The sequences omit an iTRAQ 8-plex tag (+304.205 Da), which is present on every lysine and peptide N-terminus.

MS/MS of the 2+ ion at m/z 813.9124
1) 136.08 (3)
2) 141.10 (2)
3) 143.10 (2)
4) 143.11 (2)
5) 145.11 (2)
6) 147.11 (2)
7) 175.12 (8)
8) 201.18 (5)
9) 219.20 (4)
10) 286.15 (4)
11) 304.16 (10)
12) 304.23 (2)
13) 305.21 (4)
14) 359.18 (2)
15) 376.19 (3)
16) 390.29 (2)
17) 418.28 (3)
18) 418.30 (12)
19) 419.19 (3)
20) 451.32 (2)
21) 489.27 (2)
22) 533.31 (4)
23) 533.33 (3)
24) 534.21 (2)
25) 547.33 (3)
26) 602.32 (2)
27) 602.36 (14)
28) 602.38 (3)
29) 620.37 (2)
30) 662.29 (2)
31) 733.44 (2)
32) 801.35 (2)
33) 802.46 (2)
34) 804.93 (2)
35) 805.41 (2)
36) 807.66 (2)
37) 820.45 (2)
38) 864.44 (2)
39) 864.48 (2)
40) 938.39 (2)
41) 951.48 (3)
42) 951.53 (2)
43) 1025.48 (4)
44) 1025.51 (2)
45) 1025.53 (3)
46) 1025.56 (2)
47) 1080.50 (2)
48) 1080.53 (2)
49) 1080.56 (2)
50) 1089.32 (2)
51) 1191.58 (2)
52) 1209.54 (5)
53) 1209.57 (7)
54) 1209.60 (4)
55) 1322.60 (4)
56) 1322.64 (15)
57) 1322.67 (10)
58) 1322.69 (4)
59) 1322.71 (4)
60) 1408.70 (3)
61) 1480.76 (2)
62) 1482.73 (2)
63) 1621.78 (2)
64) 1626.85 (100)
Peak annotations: 175.12 y1; 376.19 y3; 489.27 y4; 602.36 y5; 864.44 y7; 951.48 y8; 1080.53 y9; 1209.57 y10; 418.30 b1; 547.33 b2; 1025.51 b6; 1191.58 y10-H2O; 804.93 precursor-H2O++; 805.41 precursor-NH3++; 1626.85 precursor; 305.21 cleaved tag
Suggested sequence: LEESFDLINSR
Reliability: confident, 99%
Competing matches: none close
Elemental formula: C64[13C]7H115N18[15N]O24
Calculated mass: 1625.8568 Da
Precursor error: -28.6 ppm
Intensity explained: 53%
Bond coverage: 8 of 10
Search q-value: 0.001
From protein: Aldehyde dehydrogenase (Ahy_A07g033729, A0A445C9X6)
Measured neutral mass: 1625.810 Da
Residues whose order the peaks leave open: F5-D6, N9-S10

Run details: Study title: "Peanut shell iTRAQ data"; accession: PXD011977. The sample derives from Arachis hypogaea. Sample details: run type: fraction series; material: shell; extract: high-pH reversed-phase peptide fraction; itraq channels: mixed treatment conditions. Digestion was done with trypsin. The mass spectrometer was TripleTOF 5600.